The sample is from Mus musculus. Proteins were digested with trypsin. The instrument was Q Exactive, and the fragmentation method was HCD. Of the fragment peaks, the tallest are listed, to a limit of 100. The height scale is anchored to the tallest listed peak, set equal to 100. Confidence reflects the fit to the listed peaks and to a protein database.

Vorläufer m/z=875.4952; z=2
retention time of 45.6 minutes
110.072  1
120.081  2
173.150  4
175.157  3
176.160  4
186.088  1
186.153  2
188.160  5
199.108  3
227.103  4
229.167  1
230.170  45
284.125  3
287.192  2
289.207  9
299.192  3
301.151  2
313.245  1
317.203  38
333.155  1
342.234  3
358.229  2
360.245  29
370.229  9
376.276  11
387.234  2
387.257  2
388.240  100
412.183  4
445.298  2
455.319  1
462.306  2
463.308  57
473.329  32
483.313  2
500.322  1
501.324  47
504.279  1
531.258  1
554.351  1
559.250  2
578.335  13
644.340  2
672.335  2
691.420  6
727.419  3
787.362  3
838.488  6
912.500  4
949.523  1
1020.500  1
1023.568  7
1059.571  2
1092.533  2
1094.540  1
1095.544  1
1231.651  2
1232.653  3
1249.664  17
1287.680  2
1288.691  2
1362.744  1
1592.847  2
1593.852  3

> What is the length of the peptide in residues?
Peptide length = 12 residues.

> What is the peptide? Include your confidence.
[TMT6plex]-SAIPEGQFIDSK[TMT6plex], probability 99%

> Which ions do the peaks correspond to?
120.081 [immonium F], 186.088 [GQ internal], 199.108 [PE-CO internal], 227.103 [PE internal], 230.170 [intact tag], 284.125 [PEG internal], 289.207 [a1], 317.203 [b1], 333.155 [GQF internal], 360.245 [a2], 370.229 [b2-H2O], 376.276 [y1], 388.240 [b2], 412.183 [PEGQ internal], 445.298 [y2-H2O], 463.308 [y2], 473.329 [a3], 483.313 [b3-H2O], 501.324 [b3], 559.250 [PEGQF internal], 578.335 [y3], 672.335 [PEGQFI internal], 691.420 [y4], 727.419 [b5], 838.488 [y5], 912.500 [b7], 949.523 [y6-NH3], 1023.568 [y7], 1059.571 [b8], 1231.651 [y9-H2O], 1249.664 [y9], 1287.680 [b10], 1288.691 [b10 isotope], 1362.744 [y10]

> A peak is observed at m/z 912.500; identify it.
The peak at m/z 912.500 is assigned to b7, which represents the first 7 residues (SAIPEGQ), charge 1+.